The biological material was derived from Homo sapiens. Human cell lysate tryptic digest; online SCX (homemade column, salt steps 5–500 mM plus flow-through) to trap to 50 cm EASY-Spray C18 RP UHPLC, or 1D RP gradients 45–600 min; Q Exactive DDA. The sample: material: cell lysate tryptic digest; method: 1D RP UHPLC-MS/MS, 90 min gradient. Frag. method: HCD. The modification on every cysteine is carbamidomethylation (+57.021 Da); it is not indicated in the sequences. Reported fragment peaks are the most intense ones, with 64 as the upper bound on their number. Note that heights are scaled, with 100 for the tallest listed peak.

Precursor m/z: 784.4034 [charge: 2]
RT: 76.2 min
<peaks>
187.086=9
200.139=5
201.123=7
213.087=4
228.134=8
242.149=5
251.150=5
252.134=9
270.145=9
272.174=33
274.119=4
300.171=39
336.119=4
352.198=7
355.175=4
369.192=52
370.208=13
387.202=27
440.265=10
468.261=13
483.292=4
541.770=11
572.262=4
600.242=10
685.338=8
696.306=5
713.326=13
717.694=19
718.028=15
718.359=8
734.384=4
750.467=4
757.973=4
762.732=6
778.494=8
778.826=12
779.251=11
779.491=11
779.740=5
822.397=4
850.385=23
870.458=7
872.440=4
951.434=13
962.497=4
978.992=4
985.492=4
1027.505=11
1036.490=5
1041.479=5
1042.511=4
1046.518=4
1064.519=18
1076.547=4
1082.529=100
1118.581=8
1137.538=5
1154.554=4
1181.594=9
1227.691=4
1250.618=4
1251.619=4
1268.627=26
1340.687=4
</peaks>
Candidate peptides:
1. LWSVPDCNLLHTL (99%)
Mods: only the fixed ones
Calculated mass: 1566.7864 Da
Precursor error: +3.7 ppm
Explained intensity: 59%
Bond coverage: 6 of 12
Neutral mass: 1566.792 Da
Peak labels: {"internal NL-CO": 200.139, "internal PD": 213.087, "internal NL": 228.134, "internal LH": 251.150, "a2": 272.174, "internal WS": 274.119, "b2": 300.171, "y3-H2O": 352.198, "b3-H2O": 369.192, "y3": 370.208, "b3": 387.202, "b4-H2O": 468.261, "y4": 483.292, "y9^2+": 541.770, "internal PDCNL": 600.242, "internal PDCNLL": 713.326, "y7": 870.458, "y9-H2O": 1064.519, "y9": 1082.529, "y10": 1181.594, "y11-H2O": 1250.618, "y11-H2O isotope": 1251.619, "y11": 1268.627}